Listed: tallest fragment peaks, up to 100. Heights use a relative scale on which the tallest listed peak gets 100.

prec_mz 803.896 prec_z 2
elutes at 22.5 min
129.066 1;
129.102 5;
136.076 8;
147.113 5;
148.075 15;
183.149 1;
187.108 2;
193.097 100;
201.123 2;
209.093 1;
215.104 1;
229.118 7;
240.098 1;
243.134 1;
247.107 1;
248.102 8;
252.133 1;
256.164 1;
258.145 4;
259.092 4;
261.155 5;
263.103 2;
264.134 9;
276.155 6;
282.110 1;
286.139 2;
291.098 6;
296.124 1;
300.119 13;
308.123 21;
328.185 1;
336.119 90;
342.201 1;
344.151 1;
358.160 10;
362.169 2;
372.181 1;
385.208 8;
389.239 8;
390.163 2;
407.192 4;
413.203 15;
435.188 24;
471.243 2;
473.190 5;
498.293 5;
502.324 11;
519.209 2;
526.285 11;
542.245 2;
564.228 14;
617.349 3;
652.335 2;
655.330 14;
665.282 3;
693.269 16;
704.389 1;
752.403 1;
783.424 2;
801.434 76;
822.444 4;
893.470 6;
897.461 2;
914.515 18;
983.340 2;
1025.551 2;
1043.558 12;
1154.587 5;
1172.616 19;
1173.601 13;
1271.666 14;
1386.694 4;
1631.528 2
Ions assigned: 147.113 (y1+ +K), 276.155 (y2+ +E), 389.239 (y3+ +L), 502.324 (y4+ +L), 617.349 (y5+ +D), 704.389 (y6+ +S), 801.434 (y7+ +P), 914.515 (y8+ +I), 1043.558 (y9+ +E), 1172.616 (y10+ +E), 1271.666 (y11+ +V), 1386.694 (y12+ +D), 336.119 (b2+ +[+57.0215]-YD), 435.188 (b3+ +V), 564.228 (b4+ +E), 693.269 (b5+ +E), 129.102 (y1-H2O+), 258.145 (y2-H2O+), 783.424 (y7-H2O+), 1025.551 (y9-H2O+), 1154.587 (y10-H2O+), 193.097 (a1+), 308.123 (a2+), 407.192 (a3+), 665.282 (a5+), 187.108 (internal DV-CO), 201.123 (internal VE-CO), 215.104 (internal DV), 229.118 (internal VE), 243.134 (internal EI), 259.092 (internal EE), 282.110 (internal PSD-H2O), 300.119 (internal PSD), 342.201 (internal DLL), 358.160 (internal VEE), 372.181 (internal EEI), 413.203 (internal IPSD), 471.243 (internal VEEI), 473.190 (internal DVEE), 526.285 (internal PSDLL), 655.330 (internal PSDLLE), 136.076 (Imm-Y), 1173.601 (y10+ isotope)
Sequences that fit: {"[+57.0215]-YDVEEIPSDLLEK": "90%"}
Molecular formula: C71H111N15O27
Theoretical neutral mass: 1605.7774 Da
Matched intensity: 86%
Bond coverage: 12 of 12
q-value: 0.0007
Species: Helicobacter pylori
Neutral mass: 1605.777 Da
Order not shown by the fragments: none

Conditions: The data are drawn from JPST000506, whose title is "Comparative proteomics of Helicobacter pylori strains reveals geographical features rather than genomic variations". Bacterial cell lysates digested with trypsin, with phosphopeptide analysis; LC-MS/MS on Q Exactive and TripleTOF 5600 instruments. Enzyme: trypsin.